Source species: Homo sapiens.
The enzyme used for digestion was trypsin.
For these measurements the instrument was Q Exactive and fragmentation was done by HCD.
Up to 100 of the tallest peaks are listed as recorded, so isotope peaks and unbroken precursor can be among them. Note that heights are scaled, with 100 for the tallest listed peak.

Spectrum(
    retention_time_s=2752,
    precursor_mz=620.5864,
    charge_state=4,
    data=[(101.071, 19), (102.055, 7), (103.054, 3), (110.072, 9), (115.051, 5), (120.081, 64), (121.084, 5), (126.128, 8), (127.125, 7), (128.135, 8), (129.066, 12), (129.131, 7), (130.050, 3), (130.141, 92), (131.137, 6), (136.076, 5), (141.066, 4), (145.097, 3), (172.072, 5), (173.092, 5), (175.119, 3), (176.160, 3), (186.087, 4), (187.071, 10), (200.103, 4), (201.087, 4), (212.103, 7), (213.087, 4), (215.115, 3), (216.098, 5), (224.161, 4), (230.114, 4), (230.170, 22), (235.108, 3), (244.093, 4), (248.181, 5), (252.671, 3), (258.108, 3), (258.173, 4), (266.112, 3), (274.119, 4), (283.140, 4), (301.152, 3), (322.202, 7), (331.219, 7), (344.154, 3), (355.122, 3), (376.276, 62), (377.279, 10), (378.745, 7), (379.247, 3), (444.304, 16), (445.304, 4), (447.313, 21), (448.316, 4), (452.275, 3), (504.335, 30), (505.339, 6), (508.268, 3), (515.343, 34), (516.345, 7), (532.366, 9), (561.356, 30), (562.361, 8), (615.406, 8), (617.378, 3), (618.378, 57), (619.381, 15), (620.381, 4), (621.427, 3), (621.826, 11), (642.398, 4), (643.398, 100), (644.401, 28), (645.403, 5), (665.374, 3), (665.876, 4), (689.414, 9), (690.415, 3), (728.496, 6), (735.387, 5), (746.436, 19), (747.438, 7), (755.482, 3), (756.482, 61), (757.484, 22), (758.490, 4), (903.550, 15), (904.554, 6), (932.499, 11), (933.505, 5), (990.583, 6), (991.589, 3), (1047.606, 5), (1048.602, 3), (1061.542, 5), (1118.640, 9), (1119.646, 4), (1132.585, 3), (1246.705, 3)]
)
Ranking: {"[+229.1629]-TLAQLFSGAQTAEGEGAGGGAK[+229.1629]": "99%"}
Molecular formula: C101[13C]8H177N27[15N]2O36; Calculated monoisotopic mass: 2478.3120 Da; Error: +1.8 ppm; Protein: Myosin-2 (MYH2, Q9UKX2); Position in protein: 619-640; Taxon: Homo sapiens; Measured neutral mass: 2478.316 Da
What each peak is:
- imm Q, 101.07
- imm E, 102.06
- GG internal, 115.05
- imm F, 120.08
- imm F isotope, 121.08
- reporter ion, 126.13
- reporter ion, 127.13
- reporter ion, 128.14
- GA internal, 129.07
- reporter ion, 129.13
- reporter ion, 130.14
- reporter ion, 131.14
- TA-CO internal, 145.10
- GGG internal, 172.07
- TA internal, 173.09
- GAG internal, 186.09
- EG internal, 187.07
- AQ internal, 200.10
- AE internal, 201.09
- QT-H2O internal, 212.10
- SGA internal, 216.10
- y2^2, 224.16
- QT internal, 230.11
- whole tag, 230.17
- FS internal, 235.11
- GEG internal, 244.09
- y3^2, 252.67
- AEG internal, 258.11
- AQT-H2O internal, 283.14
- AQT internal, 301.15
- b1, 331.22
- SGAQ internal, 344.15
- y1, 376.28
- y1 isotope, 377.28
- b2, 444.30
- b2 isotope, 445.30
- y2, 447.31
- y2 isotope, 448.32
- y3, 504.34
- y3 isotope, 505.34
- b3, 515.34
- b3 isotope, 516.35
- y4, 561.36
- y4 isotope, 562.36
- a4, 615.41
- y5, 618.38
- y5 isotope, 619.38
- y5 2nd isotope, 620.38
- b4, 643.40
- b4 isotope, 644.40
- b4 2nd isotope, 645.40
- y6, 689.41
- y6 isotope, 690.42
- y7, 746.44
- y7 isotope, 747.44
- b5, 756.48
- b5 isotope, 757.48
- b5 2nd isotope, 758.49
- b6, 903.55
- b6 isotope, 904.55
- y9, 932.50
- y9 isotope, 933.51
- b7, 990.58
- b7 isotope, 991.59
- b8, 1047.61
- b8 isotope, 1048.60
- y10, 1061.54
- b9, 1118.64
- b9 isotope, 1119.65
- y11, 1132.59
- b10, 1246.71